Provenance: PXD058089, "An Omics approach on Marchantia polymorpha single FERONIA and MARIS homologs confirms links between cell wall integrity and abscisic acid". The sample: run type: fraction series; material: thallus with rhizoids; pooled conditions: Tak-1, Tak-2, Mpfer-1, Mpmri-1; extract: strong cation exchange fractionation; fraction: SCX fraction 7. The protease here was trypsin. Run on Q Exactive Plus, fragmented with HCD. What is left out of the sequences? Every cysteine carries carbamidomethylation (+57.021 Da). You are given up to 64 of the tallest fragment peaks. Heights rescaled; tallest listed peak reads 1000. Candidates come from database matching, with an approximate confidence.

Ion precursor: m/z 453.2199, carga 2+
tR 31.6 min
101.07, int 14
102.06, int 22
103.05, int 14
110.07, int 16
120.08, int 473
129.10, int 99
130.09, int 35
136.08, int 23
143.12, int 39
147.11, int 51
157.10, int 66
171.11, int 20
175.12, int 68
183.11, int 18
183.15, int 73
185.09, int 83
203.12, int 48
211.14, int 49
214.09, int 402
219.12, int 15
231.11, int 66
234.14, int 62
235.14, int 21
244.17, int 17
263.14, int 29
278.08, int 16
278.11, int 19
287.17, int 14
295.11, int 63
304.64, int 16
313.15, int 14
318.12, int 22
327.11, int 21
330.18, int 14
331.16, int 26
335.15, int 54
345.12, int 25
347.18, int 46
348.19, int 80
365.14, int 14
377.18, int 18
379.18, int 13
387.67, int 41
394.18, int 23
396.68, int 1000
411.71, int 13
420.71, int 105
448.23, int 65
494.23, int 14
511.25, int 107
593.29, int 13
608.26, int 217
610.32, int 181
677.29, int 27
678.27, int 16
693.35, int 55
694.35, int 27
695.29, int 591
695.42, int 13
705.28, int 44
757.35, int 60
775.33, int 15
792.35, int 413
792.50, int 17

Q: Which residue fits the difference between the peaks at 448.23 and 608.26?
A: Gap: 160.03 | Match: cysteine (C) with carbamidomethylation | Residue mass: 160.03

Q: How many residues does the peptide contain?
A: The peptide is 7 residues long.

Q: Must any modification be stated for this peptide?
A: No.

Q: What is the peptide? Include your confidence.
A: IPSCICR
Match probability: 99%
Also possible: nothing close

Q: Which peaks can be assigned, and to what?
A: 157.10 (internal PS-CO), 175.12 (y1), 183.15 (a2), 185.09 (internal PS), 211.14 (b2), 304.64 (y4++), 318.12 (y2-NH3), 327.11 (internal PSC-H2O), 335.15 (y2), 345.12 (internal PSC), 387.67 (y6-H2O++), 396.68 (y6++), 448.23 (y3), 608.26 (y4), 677.29 (y5-H2O), 678.27 (y5-NH3), 695.29 (y5), 775.33 (y6-NH3), 792.35 (y6)

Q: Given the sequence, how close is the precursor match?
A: Calculated m/z 453.2202 implies an error of -0.7 ppm.

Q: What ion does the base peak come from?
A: The peak at m/z 396.68 is the ion y6++, which here means the last 6 residues (PSCICR), charge 2+.